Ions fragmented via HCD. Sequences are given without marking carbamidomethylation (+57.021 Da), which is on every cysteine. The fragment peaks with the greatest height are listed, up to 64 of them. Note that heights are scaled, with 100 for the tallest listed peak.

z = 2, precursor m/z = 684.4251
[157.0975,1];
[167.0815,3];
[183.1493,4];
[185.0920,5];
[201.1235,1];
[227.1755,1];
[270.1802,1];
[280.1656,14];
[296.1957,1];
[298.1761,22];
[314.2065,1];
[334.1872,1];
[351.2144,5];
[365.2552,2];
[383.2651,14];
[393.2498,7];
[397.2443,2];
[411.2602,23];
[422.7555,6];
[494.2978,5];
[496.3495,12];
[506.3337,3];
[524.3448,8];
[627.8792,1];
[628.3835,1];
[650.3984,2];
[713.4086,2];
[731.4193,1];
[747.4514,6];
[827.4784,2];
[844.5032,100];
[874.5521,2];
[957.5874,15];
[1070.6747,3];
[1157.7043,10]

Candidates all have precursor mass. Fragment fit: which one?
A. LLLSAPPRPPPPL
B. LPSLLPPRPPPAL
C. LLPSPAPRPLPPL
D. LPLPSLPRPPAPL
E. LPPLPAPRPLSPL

Choice B, LPSLLPPRPPPAL. Matched b and y ions stand at 2 for A, 14 for B, 4 for C, 7 for D and 2 for E.

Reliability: 0.99
Assigned peaks: 157.10: internal-PS-CO | 167.08: internal-PS-H2O | 183.15: a_2 | 185.09: internal-PS | 201.12: internal-SL | 227.18: internal-LL | 270.18: a_3 | 280.17: b_3-H2O | 296.20: internal-SLL-H2O | 298.18: b_3 | 314.21: internal-SLL | 351.21: internal-PPR | 383.27: a_4 | 393.25: b_4-H2O | 397.24: y_4 | 411.26: b_4 | 422.76: y_8++ | 494.30: y_5 | 496.35: a_5 | 506.33: b_5-H2O | 524.34: b_5 | 627.88: y_12++ | 628.38: y_12++ iso1 | 650.40: y_6 | 747.45: y_7 | 827.48: y_8-NH3 | 844.50: y_8 | 874.55: b_8 | 957.59: y_9 | 1070.67: y_10 | 1157.70: y_11